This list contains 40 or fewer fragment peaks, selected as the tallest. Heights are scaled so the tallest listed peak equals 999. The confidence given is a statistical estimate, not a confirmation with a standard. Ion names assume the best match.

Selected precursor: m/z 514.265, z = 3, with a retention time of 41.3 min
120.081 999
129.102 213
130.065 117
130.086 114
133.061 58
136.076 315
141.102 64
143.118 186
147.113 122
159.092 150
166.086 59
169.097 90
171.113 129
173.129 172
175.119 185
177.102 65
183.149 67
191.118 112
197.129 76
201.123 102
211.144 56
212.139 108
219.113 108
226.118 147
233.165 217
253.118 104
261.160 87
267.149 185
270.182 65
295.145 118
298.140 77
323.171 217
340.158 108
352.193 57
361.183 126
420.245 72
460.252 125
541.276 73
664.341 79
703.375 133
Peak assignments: 147.113 y_1; 420.245 y_4; 703.375 y_6; 352.193 y_6²⁺; 219.113 b_2; 541.276 b_5; 129.102 y_1-H2O; 130.086 y_1-NH3; 191.118 a_2; 298.140 int PAE; 323.171 int PPQ; 120.081 F immonium; 159.092 W immonium
Interpretation: FAPPQPAEPWSSVK (high, 90%)
Modified residues: none
Elemental formula: C73H105N17O20
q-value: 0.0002

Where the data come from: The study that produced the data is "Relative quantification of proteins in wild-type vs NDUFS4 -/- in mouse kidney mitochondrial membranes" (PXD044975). Material from Mus musculus was analysed. Recorded for this sample: material: kidney mitochondrial membranes; genotype: wild type; health: healthy; time: age 4-5 weeks. The enzyme used for digestion was trypsin. Which instrument and fragmentation? Q Exactive HF and HCD.